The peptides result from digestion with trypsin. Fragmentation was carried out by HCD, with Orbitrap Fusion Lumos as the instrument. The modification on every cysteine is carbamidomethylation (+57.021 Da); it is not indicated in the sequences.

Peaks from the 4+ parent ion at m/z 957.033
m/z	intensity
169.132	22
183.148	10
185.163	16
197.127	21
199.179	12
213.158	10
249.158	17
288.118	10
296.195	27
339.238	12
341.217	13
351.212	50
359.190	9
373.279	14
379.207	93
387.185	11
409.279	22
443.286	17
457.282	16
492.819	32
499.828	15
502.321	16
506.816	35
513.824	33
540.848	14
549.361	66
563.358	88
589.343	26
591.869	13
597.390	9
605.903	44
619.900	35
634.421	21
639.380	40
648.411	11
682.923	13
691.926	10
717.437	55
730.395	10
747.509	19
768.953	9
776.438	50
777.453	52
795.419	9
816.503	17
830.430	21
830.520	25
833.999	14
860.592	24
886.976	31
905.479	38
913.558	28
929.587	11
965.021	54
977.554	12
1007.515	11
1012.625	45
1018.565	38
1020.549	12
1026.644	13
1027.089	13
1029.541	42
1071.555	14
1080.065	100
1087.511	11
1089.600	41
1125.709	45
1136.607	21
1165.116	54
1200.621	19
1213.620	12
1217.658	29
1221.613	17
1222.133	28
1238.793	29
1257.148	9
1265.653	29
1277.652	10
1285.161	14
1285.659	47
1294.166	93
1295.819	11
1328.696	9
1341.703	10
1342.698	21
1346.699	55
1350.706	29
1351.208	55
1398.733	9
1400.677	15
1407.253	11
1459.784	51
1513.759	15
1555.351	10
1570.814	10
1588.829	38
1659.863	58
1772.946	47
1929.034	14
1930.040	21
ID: GLAHPLKPVVLLGSNGLTEGVLAEIEQALEHHELIK (confident)
PTMs: none; Calculated monoisotopic mass: 3824.1200 Da; Explained intensity: 79%; Bond coverage: 28 of 35; Measured neutral mass: 3824.103 Da; Stretches of unproven order: G1-H4, P5-L6, P8-V9, L34-K36
Fragment matches: 169.132 internal-PV-CO, 185.163 internal-VL-CO, 197.127 internal-PV, 213.158 internal-VL, 288.118 internal-TEG, 296.195 internal-PVV, 339.238 internal-PLK, 341.217 internal-GVLA, 351.212 a_4, 373.279 y_3, 379.207 b_4, 387.185 internal-TEGV, 409.279 internal-PVVL, 457.282 b_9^2, 502.321 y_4, 506.816 b_10^2, 563.358 b_11^2, 589.343 b_6, 619.900 b_12^2, 639.380 y_5, 648.411 b_13^2, 682.923 b_14-H2O^2, 691.926 b_14^2, 717.437 b_7, 730.395 y_12^2, 776.438 y_6, 777.453 b_16^2, 830.430 y_14^2, 833.999 b_17^2, 886.976 y_15^2, 905.479 y_7, 913.558 b_9, 965.021 y_17^2, 977.554 b_20^2, 1012.625 b_10, 1018.565 y_8, 1027.089 b_21^2, 1029.541 y_18^2, 1071.555 y_19-NH3^2, 1080.065 y_19^2, 1089.600 y_9, 1125.709 b_11, 1136.607 y_20^2, 1165.116 y_21^2, 1200.621 y_10-NH3, 1213.620 y_22-NH3^2, 1217.658 y_10, 1222.133 y_22^2, 1238.793 b_12, 1257.148 y_23-NH3^2, 1265.653 y_23^2, 1285.161 y_24-H2O^2, 1285.659 y_24-NH3^2, 1294.166 y_24^2, 1295.819 b_13, 1328.696 y_11-H2O, 1341.703 y_25-H2O^2, 1346.699 y_11, 1350.706 y_25^2, 1351.208 y_25^2+i, 1398.733 y_26-NH3^2, 1407.253 y_26^2, 1459.784 y_12, 1570.814 y_13-H2O, 1588.829 y_13, 1659.863 y_14, 1772.946 y_15, 1929.034 y_17, 1930.040 y_17+i